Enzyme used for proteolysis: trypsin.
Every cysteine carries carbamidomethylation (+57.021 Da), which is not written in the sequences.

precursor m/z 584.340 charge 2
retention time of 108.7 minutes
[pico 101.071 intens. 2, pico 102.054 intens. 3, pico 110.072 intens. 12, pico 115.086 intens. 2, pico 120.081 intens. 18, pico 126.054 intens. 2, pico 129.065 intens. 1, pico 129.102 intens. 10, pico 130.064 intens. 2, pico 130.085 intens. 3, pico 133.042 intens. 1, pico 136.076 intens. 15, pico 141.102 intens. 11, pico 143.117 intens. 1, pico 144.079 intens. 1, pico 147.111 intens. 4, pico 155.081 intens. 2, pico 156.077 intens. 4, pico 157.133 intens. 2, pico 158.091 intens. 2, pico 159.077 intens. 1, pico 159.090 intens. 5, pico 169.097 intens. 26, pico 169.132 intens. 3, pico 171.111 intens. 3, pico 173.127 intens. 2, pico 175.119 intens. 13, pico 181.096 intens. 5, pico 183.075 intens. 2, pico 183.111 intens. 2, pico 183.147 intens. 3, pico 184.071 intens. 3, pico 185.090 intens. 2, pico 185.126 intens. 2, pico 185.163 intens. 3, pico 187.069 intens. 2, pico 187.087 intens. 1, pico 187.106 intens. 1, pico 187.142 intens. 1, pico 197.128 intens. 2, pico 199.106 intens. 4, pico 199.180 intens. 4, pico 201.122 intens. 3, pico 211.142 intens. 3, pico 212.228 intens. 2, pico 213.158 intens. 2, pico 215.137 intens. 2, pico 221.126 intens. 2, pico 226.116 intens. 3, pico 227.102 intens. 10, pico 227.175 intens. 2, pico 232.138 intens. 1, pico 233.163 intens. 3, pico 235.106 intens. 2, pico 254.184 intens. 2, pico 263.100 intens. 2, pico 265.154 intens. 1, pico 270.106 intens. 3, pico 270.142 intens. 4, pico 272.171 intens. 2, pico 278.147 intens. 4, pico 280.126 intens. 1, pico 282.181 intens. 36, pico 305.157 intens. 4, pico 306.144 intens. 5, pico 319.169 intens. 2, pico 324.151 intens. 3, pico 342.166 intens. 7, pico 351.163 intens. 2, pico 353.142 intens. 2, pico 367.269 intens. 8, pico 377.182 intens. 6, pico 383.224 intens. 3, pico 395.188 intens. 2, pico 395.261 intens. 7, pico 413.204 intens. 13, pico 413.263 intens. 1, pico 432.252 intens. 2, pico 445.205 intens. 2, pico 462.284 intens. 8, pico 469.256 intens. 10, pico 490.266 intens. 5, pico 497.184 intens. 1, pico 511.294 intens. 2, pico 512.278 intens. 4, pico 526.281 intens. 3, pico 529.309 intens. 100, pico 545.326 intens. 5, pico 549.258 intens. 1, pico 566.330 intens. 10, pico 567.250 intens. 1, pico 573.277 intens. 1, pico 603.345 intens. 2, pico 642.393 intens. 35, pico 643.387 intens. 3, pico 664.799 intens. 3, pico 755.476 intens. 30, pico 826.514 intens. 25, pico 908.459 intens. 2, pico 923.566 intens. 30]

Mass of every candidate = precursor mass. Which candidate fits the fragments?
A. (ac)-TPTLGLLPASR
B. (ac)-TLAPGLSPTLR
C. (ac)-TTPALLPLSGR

Chosen: C ((ac)-TTPALLPLSGR).

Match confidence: almost certain
Fragment assignments:
ion	m/z
internal PA-CO	141.10
internal AL-CO	157.13
y1-NH3	158.09
internal PA	169.10
internal TP-CO	171.11
internal LS-CO	173.13
y1	175.12
internal TP-H2O	181.10
internal LS-H2O	183.11
internal LP-CO	183.15
internal AL	185.13
internal TP	199.11
internal LL-CO	199.18
internal LS	201.12
internal LP	211.14
b2-H2O	227.10
internal LL	227.18
y2	232.14
y5²⁺	265.15
internal TPA	270.14
internal PAL	282.18
y3	319.17
b3-H2O	324.15
b3	342.17
b4-H2O	395.19
b4	413.20
y4	432.25
y9²⁺	462.28
y5-H2O	511.29
y5-NH3	512.28
b5	526.28
y5	529.31
y6	642.39
y7	755.48
y8	826.51
y9	923.57